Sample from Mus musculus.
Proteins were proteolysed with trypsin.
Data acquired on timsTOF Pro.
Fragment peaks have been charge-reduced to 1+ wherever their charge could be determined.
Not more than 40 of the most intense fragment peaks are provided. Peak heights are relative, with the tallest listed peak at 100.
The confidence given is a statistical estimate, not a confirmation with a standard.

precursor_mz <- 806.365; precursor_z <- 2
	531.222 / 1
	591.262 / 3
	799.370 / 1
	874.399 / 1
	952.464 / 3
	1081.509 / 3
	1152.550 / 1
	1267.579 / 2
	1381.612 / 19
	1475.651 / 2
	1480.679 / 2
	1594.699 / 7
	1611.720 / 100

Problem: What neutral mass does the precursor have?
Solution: It comes to 1610.715 Da, via (m/z − 1.00728) × 2.

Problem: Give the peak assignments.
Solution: 531.222: b5; 591.262: y5; 874.399: b7; 952.464: y7; 1081.509: y8; 1152.550: y9; 1267.579: y10; 1381.612: y11; 1480.679: y12; 1611.720: parent

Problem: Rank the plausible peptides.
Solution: MVNDAEK(hib)FAEEDK
P(correct): 0.90
Also possible: nothing close

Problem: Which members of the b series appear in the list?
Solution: b5 and b7.

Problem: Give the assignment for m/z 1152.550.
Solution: The annotation at m/z 1152.550 is y9, which stands for the last 9 residues (AEKFAEEDK), charge 1+.

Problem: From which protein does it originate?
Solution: Endoplasmic reticulum chaperone BiP (Hspa5, P20029), residues 542 to 554.

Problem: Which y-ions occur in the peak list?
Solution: y5, y7, y8, y9, y10, y11 and y12.